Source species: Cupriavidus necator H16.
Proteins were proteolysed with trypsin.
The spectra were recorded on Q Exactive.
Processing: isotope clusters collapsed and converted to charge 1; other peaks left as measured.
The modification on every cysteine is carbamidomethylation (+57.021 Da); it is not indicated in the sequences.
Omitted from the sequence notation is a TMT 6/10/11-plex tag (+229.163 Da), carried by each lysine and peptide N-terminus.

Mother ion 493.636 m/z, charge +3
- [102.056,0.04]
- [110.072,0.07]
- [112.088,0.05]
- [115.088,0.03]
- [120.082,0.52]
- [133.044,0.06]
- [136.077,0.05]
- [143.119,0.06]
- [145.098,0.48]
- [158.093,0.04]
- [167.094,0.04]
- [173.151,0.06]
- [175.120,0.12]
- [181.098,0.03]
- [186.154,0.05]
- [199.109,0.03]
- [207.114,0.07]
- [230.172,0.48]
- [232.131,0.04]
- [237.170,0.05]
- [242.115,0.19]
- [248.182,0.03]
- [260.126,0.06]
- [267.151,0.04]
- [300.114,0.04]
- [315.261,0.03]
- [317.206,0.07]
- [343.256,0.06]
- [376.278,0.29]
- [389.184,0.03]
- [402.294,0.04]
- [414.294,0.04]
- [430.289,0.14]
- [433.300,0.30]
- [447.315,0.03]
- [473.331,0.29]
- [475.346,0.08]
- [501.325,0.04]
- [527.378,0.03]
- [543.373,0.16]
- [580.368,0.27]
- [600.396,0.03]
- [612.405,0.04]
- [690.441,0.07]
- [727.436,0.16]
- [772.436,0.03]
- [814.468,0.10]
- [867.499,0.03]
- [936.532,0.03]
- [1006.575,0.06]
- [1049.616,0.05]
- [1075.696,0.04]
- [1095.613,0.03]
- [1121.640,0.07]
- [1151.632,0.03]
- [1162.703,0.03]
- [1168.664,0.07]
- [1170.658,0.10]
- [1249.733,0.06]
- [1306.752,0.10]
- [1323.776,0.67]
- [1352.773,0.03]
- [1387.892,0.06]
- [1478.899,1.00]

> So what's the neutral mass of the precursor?
Computed: 1477.886 Da. Method: (m/z − 1.00728) × 3.

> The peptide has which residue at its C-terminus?
K = lysine.

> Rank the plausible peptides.
SILFCRPK
Probability correct: 99%

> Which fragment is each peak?
imm R-NH3 = 112.088, imm F = 120.082, imm C(cam) = 133.044, cleaved tag = 230.172, y2²⁺ = 237.170, b1 = 317.206, y1 = 376.278, a2 = 402.294, b2 = 430.289, y2 = 473.331, b3 = 543.373, y3-NH3 = 612.405, b4 = 690.441, y4-NH3 = 772.436, y5 = 936.532, b6 = 1006.575, y6 = 1049.616, y7 = 1162.703, parent = 1478.899

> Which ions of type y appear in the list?
y1, y2, y5, y6 and y7.

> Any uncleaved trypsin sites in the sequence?
Zero missed sites.